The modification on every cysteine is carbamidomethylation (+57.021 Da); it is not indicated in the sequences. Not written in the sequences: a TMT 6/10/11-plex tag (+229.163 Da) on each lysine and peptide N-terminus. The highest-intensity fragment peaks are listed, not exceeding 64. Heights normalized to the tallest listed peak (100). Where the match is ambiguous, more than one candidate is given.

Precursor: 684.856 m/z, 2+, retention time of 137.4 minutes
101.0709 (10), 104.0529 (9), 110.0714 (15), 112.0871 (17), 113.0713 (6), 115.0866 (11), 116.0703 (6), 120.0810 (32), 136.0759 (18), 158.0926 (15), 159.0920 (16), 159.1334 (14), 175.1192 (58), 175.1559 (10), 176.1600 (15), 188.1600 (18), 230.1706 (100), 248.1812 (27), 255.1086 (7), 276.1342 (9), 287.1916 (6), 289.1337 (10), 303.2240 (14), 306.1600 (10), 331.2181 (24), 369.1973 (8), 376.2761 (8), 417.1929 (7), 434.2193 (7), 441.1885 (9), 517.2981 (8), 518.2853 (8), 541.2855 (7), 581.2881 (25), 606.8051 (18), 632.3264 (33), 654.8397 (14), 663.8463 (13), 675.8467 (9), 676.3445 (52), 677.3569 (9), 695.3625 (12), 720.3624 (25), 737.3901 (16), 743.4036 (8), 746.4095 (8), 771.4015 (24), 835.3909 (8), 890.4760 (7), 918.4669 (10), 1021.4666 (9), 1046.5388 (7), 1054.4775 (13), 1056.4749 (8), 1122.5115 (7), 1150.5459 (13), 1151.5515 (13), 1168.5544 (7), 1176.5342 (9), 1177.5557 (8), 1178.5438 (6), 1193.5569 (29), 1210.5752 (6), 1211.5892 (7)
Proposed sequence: TWDRFQMR
Chance of being right: 99%
Modifications: only the fixed ones
Matched intensity: 58%
Bond coverage: 7 of 7
From protein: Small ribosomal subunit protein uS10 (Rps20, P60867)
Position in protein: 76-83
Organism: Mus musculus
Measured neutral mass: 1367.697 Da
Ions assigned:
101.0709 10 imm Q
104.0529 9 imm M
110.0714 15 ?
112.0871 17 imm R-NH3
113.0713 6 ?
115.0866 11 ?
116.0703 6 ?
120.0810 32 imm F
136.0759 18 ?
158.0926 15 y1-NH3
159.0920 16 imm W
159.1334 14 ?
175.1192 58 y1
175.1559 10 ?
176.1600 15 ?
188.1600 18 ?
230.1706 100 cleaved tag
248.1812 27 ?
255.1086 7 ?
276.1342 9 int. FQ
287.1916 6 ?
289.1337 10 y2-NH3
303.2240 14 a1
306.1600 10 y2
331.2181 24 b1
369.1973 8 y5²⁺
376.2761 8 ?
417.1929 7 y3-NH3
434.2193 7 y3
441.1885 9 ?
517.2981 8 b2
518.2853 8 ?
541.2855 7 ?
581.2881 25 y4
606.8051 18 ?
632.3264 33 b3
654.8397 14 ?
663.8463 13 ?
675.8467 9 prec-H2O²⁺
676.3445 52 prec-NH3²⁺
677.3569 9 ?
695.3625 12 ?
720.3624 25 y5-NH3
737.3901 16 y5
743.4036 8 ?
746.4095 8 ?
771.4015 24 b4-NH3
835.3909 8 y6-NH3
890.4760 7 ?
918.4669 10 b5-NH3
1021.4666 9 y7-NH3
1046.5388 7 ?
1054.4775 13 ?
1056.4749 8 ?
1122.5115 7 ?
1150.5459 13 ?
1151.5515 13 ?
1168.5544 7 ?
1176.5342 9 ?
1177.5557 8 ?
1178.5438 6 ?
1193.5569 29 ?
1210.5752 6 ?
1211.5892 7 ?

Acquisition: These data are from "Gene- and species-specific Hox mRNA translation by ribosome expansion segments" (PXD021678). The sample under study is from Mus musculus. The sample: strain: C3H/10T1/2; material: cell lysate; extract: 4xS1m aptamer RNA pulldown, RNase A eluate. Protein digestion was performed with trypsin. Instrument used: LTQ Orbitrap Elite. Fragmentation used: HCD.